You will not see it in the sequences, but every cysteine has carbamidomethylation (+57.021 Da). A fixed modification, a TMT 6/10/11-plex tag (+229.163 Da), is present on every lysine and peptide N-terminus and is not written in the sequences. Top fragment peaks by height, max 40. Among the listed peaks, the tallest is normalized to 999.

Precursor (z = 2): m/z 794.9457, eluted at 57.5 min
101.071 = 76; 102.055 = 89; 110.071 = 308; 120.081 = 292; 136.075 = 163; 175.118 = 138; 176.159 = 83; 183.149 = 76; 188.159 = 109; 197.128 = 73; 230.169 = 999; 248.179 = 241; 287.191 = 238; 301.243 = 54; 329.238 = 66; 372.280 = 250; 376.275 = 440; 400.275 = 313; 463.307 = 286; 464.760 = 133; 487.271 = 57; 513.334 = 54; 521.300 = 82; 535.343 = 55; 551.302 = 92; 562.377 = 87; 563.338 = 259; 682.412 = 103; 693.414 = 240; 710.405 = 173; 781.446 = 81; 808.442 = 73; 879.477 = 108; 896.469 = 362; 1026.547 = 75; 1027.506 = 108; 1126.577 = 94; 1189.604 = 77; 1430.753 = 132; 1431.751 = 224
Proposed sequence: GIYFADMVSK (0.99)
Monoisotopic mass: 1587.8736 Da
Error: +2.0 ppm
Share of listed intensity explained: 70%
Species: Homo sapiens
Measured neutral mass: 1587.877 Da
Stretches of unproven order: none
Annotated peaks:
* 376.28 = y1+
* 463.31 = y2+
* 562.38 = y3+
* 693.41 = y4+
* 808.44 = y5+
* 879.48 = y6+
* 1026.55 = y7+
* 1189.60 = y8+
* 287.19 = b1+
* 400.28 = b2+
* 563.34 = b3+
* 710.41 = b4+
* 781.45 = b5+
* 896.47 = b6+
* 1027.51 = b7+
* 1126.58 = b8+
* 372.28 = a2+
* 535.34 = a3+
* 682.41 = a4+
* 120.08 = immonium F
* 136.08 = immonium Y
* 230.17 = whole tag

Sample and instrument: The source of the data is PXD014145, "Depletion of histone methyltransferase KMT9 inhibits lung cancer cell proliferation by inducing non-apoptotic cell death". The sample was obtained from Homo sapiens. Cells lysed in RapiGest/HEPES, reduced (DTT), alkylated (iodoacetamide), two-step trypsin digestion, iST desalting, TMT-10plex labelling, high-pH reversed-phase fractionation; nanoLC C18 on Q Exactive Plus, DDA top-10. Experimental condition: strain: A549; material: cells; time: 3 days after transfection; medium: DMEM with 10% fetal calf serum; mixed conditions: siControl and siKMT9alpha knock-down, 4 replicates each. Digestion: trypsin. Which fragmentation method? HCD.